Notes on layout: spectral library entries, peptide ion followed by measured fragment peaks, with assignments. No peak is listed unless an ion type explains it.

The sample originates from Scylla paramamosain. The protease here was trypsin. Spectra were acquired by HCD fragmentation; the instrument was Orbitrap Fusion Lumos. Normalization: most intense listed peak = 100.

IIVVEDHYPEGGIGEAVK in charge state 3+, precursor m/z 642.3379
199.18 100 (a2)
110.07 99 (H immonium)
956.50 84 (y10)
227.18 40 (b2)
136.08 36 (Y immonium)
382.14 27 (EDH internal)
147.11 23 (y1)
129.10 22 (y1-H2O)
1119.57 20 (y11)
730.41 20 (y8)
503.28 18 (y5)
481.20 15 (VEDH internal)
364.13 15 (EDH-H2O internal)
130.09 13 (y1-NH3)
246.18 12 (y2)
258.11 12 (GEA internal)
317.22 10 (y3)
341.15 9 (PEGG internal)
416.16 9 (DHY internal)
859.45 9 (y9)
545.20 8 (EDHY internal)
How sure: very strong, 99%

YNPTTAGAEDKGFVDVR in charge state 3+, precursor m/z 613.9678
274.19 100 (y2)
136.08 62 (Y immonium)
692.37 27 (y6)
820.47 21 (y7)
175.12 20 (y1)
1192.60 16 (y11)
171.11 11 (PT-CO internal)
935.49 11 (y8)
282.15 11 (PTT-H2O internal)
278.11 11 (b2)
261.09 10 (b2-NH3)
1263.63 9 (y12)
1064.54 9 (y9)
181.10 9 (PT-H2O internal)
199.11 6 (PT internal)
120.08 5 (F immonium)
635.35 5 (y5)
1135.58 5 (y10)
250.12 5 (a2)
1364.68 4 (y13)
389.21 4 (y3)
230.11 4 (TAG internal)
596.80 4 (y11(2+))
257.16 4 (y2-NH3)
632.32 4 (y12(2+))
488.28 4 (y4)
300.16 4 (PTT internal)
682.84 4 (y13(2+))
173.09 3 (TA internal)
244.13 3 (DK internal)
212.10 3 (NP internal)
205.10 3 (GF internal)
How sure: very strong, 99%

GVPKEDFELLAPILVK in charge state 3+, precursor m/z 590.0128
129.10 100 (a2)
746.33 80 (PKEDFE internal)
569.40 71 (y5)
120.08 62 (F immonium)
324.23 55 (PIL internal)
640.44 52 (y6)
211.14 42 (PI internal)
753.52 34 (y7)
183.15 32 (PI-CO internal)
902.42 31 (b8)
359.26 29 (y3)
395.27 29 (LLAP internal)
147.11 24 (y1)
226.15 24 (a3)
617.29 22 (PKEDF internal)
282.18 22 (LAP internal)
470.22 21 (PKED internal)
246.18 20 (y2)
423.30 17 (PILV internal)
1015.51 15 (b9)
199.18 14 (LL-CO internal)
285.20 13 (y5(2+))
866.61 13 (y8)
157.10 12 (b2)
227.18 12 (LL internal)
102.06 11 (E immonium)
169.10 10 (AP internal)
773.38 8 (b7)
130.09 8 (y1-NH3)
355.20 8 (PKE internal)
141.10 8 (AP-CO internal)
626.32 7 (b6)
521.19 7 (EDFE internal)
How sure: very strong, 99%

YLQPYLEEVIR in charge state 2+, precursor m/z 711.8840
1018.56 100 (y8)
136.08 46 (Y immonium)
249.16 37 (a2)
921.50 20 (y7)
175.12 16 (y1)
101.07 16 (Q immonium)
645.36 15 (y5)
758.44 14 (y6)
516.31 13 (y4)
261.12 11 (PY internal)
277.15 10 (b2)
564.81 10 (y9-H2O(2+))
1129.59 10 (y9-NH3)
632.29 10 (PYLEE internal)
233.13 8 (PY-CO internal)
387.27 8 (y3)
1146.61 7 (y9)
503.25 6 (PYLE internal)
731.36 5 (PYLEEV internal)
374.21 5 (PYL internal)
1001.53 4 (y8-NH3)
271.18 4 (y2-NH3)
288.20 3 (y2)
242.15 3 (LQ internal)
243.13 3 (LE internal)
372.18 3 (LEE internal)
1128.61 3 (y9-H2O)
259.09 3 (EE internal)
358.16 2 (EEV internal)
405.21 2 (b3)
471.24 2 (LEEV internal)
627.35 2 (y5-H2O)
703.37 2 (prec-NH3(2+))
1000.55 2 (y8-H2O)
How sure: very strong, 99%

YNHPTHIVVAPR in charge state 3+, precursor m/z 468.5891
110.07 100 (H immonium)
175.12 66 (y1)
541.34 57 (y5)
136.08 55 (Y immonium)
442.28 39 (y4)
255.15 27 (y2-NH3)
235.12 25 (HP internal)
654.43 23 (y6)
272.17 15 (y2)
415.17 13 (b3)
252.11 11 (NH internal)
989.59 10 (y9)
158.09 10 (y1-NH3)
343.21 9 (y3)
791.49 9 (y7)
112.09 8 (R-NH3 immonium)
750.33 7 (b6)
326.18 7 (y3-NH3)
239.11 7 (TH internal)
398.15 6 (b3-NH3)
336.17 6 (HPT internal)
397.16 6 (b3-H2O)
318.16 6 (HPT-H2O internal)
157.11 5 (y1-H2O)
261.09 5 (b2-NH3)
473.23 5 (HPTH internal)
How sure: very strong, 99%